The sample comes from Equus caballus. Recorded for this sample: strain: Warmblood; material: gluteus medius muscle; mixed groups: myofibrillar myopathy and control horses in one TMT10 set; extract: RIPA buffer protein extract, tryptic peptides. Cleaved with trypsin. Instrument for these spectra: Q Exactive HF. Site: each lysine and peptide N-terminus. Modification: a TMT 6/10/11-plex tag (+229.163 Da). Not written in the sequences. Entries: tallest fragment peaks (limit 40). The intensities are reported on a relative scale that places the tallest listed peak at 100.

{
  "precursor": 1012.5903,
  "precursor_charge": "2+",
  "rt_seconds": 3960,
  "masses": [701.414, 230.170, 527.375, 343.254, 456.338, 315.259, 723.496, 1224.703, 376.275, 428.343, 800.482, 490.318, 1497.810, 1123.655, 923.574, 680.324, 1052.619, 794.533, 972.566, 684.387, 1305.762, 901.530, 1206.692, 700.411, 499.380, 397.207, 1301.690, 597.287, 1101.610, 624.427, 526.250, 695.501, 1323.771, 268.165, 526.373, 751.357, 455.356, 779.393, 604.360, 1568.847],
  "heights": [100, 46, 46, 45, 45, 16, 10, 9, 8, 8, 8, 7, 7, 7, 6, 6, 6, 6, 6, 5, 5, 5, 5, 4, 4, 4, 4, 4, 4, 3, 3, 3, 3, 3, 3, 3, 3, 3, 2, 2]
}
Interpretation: LIAPVAEEATVPNNK
Match confidence: firm, 99%
Mods: only the fixed ones
Elemental formula: C85[13C]8H156N20[15N]2O27
Theoretical neutral mass: 2023.1719 Da
Precursor error: -2.9 ppm
Share of listed intensity explained: 96%
Backbone bonds with an ion: 14 of 14
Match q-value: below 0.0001
Species: Equus caballus
Precursor neutral mass: 2023.166 Da
Residues the ladder does not order: none
Assigned peaks: whole tag 230.17, int. APV 268.17, a1 315.26, b1 343.25, y1 376.28, int. PVAE 397.21, a2 428.34, b2 456.34, y2 490.32, a3 499.38, int. PVAEE 526.25, b3 527.38, int. PVAEEA 597.29, y3 604.36, b4 624.43, y4-NH3 684.39, a5 695.50, y4 701.41, b5 723.50, b6 794.53, y5 800.48, y6 901.53, b7 923.57, y7 972.57, b8 1052.62, y8 1101.61, b9 1123.66, b10-H2O 1206.69, b10 1224.70, y10 1301.69, b11-H2O 1305.76, b11 1323.77, y12 1497.81, y13 1568.85